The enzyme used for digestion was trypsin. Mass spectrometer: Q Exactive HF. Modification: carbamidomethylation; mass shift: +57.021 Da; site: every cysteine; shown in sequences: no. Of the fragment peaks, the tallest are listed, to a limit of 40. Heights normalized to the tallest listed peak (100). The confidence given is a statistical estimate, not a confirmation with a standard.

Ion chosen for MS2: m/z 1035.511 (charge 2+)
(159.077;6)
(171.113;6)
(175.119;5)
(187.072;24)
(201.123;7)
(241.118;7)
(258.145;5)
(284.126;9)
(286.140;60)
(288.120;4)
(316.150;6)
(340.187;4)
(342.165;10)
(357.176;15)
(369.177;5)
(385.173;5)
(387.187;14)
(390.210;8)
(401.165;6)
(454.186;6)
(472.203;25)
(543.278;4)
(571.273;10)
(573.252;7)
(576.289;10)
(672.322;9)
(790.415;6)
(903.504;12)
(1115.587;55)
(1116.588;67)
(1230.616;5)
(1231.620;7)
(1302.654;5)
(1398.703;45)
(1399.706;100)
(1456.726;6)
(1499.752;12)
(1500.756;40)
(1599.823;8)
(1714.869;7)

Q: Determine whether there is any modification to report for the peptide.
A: No modification to report.

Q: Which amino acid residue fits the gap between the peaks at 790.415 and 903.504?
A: Difference 113.089, in line with leucine or isoleucine (L/I) (residue mass 113.084).

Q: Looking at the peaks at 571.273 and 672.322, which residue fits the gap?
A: Between the peaks lies a gap of 101.049, matching threonine (T), for which the residue mass is 101.048.

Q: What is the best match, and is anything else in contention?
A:
1. DAVADVTPADPDITLWTNR, probability 99%

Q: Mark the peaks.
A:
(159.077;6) [a(2)+]
(171.113;6) [internal-AV]
(175.119;5) [y(1)+]
(187.072;24) [b(2)+]
(201.123;7) [internal-VT]
(241.118;7) [?]
(258.145;5) [a(3)+]
(284.126;9) [internal-PAD]
(286.140;60) [b(3)+]
(288.120;4) [?]
(316.150;6) [internal-DVT]
(340.187;4) [?]
(342.165;10) [?]
(357.176;15) [b(4)+]
(369.177;5) [?]
(385.173;5) [internal-TPAD]
(387.187;14) [internal-ADVT]
(390.210;8) [y(3)+]
(401.165;6) [?]
(454.186;6) [?]
(472.203;25) [b(5)+]
(543.278;4) [a(6)+]
(571.273;10) [b(6)+]
(573.252;7) [?]
(576.289;10) [y(4)+]
(672.322;9) [b(7)+]
(790.415;6) [y(6)+]
(903.504;12) [y(7)+]
(1115.587;55) [y(9)+]
(1116.588;67) [y(9)+ isotope]
(1230.616;5) [y(10)+]
(1231.620;7) [?]
(1302.654;5) [?]
(1398.703;45) [y(12)+]
(1399.706;100) [?]
(1456.726;6) [?]
(1499.752;12) [y(13)+]
(1500.756;40) [?]
(1599.823;8) [?]
(1714.869;7) [?]

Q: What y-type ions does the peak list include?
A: y1, y3, y4, y6, y7, y9, y10, y12 and y13.

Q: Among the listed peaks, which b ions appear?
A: b2, b3, b4, b5, b6 and b7.

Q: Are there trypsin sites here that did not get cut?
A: Zero.